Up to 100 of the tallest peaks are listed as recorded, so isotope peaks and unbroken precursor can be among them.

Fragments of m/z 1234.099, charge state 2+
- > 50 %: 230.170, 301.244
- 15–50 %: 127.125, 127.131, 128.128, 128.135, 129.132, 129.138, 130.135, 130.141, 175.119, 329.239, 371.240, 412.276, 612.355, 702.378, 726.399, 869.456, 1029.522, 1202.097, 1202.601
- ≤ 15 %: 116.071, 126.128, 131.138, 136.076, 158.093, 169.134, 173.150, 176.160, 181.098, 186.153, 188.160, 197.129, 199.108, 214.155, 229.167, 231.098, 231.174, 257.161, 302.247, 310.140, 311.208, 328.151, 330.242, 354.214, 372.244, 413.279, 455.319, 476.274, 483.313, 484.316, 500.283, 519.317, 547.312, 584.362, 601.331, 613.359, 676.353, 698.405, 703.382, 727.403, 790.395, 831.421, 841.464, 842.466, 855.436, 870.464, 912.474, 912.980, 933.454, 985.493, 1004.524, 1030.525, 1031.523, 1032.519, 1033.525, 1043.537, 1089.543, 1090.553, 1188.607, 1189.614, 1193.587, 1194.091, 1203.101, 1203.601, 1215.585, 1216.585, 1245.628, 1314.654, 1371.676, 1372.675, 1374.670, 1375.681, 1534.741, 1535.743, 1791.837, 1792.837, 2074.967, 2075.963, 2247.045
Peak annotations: tag reporter (126.128) | tag reporter (127.125) | tag reporter (127.131) | tag reporter (128.128) | tag reporter (128.135) | tag reporter (129.132) | tag reporter (129.138) | tag reporter (130.135) | tag reporter (130.141) | tag reporter (131.138) | imm Y (136.076) | y1-NH3 (158.093) | PV-CO internal (169.134) | y1 (175.119) | PT-H2O internal (181.098) | PV internal (197.129) | PT internal (199.108) | whole tag (230.170) | TE internal (231.098) | whole tag M+1 (231.174) | y2-NH3 (257.161) | a1 (301.244) | a1 M+1 (302.247) | EPT-H2O internal (310.140) | EPT internal (328.151) | b1 (329.239) | b1 M+1 (330.242) | y3-NH3 (354.214) | y3 (371.240) | y3 M+1 (372.244) | b2-CH4SO (412.276) | b2-CH4SO M+1 (413.279) | b2 (476.274) | b3-CH4SO (483.313) | b3-CH4SO M+1 (484.316) | y4 (500.283) | a3 (519.317) | b3 (547.312) | y5 (601.331) | b4-CH4SO (612.355) | b4-CH4SO M+1 (613.359) | b4 (676.353) | y6 (702.378) | y6 M+1 (703.382) | b5-CH4SO (726.399) | b5-CH4SO M+1 (727.403) | b5 (790.395) | y7 (831.421) | b6-CH4SO (869.456) | b6-CH4SO M+1 (870.464) | b6 (933.454) | y9 (1029.522) | y9 M+1 (1030.525) | y9 M+2 (1031.523) | b7-CH4SO (1032.519) | b7-CH4SO M+1 (1033.525) | b8-CH4SO (1089.543) | b8-CH4SO M+1 (1090.553) | b9-CH4SO (1188.607) | b9-CH4SO M+1 (1189.614) | precursor-CH4SO^2 (1202.097) | precursor-CH4SO^2 M+1 (1202.601) | precursor-CH4SO^2 M+2 (1203.101) | precursor-CH4SO^2 M+3 (1203.601) | y11 (1215.585) | y11 M+1 (1216.585) | b10-CH4SO (1245.628) | y12 (1314.654) | y13 (1371.676) | y13 M+1 (1372.675) | b11-CH4SO (1374.670) | b11-CH4SO M+1 (1375.681) | y14 (1534.741) | y14 M+1 (1535.743) | y16 (1791.837) | y16 M+1 (1792.837) | y19-CH4SO (2074.967) | y19-CH4SO M+1 (2075.963)
Likeliest peptide: [TMT6plex]-VM[Oxidation]AENE[Methyl]YGVGEPTETTEPVR, 90%
Modifications: a TMT 6/10/11-plex tag on the N-terminus, oxidation on M2 and methylation on E6
Intensity explained: 91%
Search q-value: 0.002
Protein match: Titin (Ttn, A2ASS6)
Protein positions: 22730-22749
Measured neutral mass: 2466.183 Da

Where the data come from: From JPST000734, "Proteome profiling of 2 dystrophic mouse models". The sample comes from Mus musculus. Sample conditions: strain: C57BL/6 background; material: tibialis anterior muscle; health: mixed: healthy and Duchenne muscular dystrophy models; time: 16 weeks of age; multiplexed genotypes: wild type, mdx, mdx52 (3 mice each); fraction: IEF fraction 24. Digestion of the proteins employed trypsin. The fragmentation method was HCD, and the measurements were made on Q Exactive.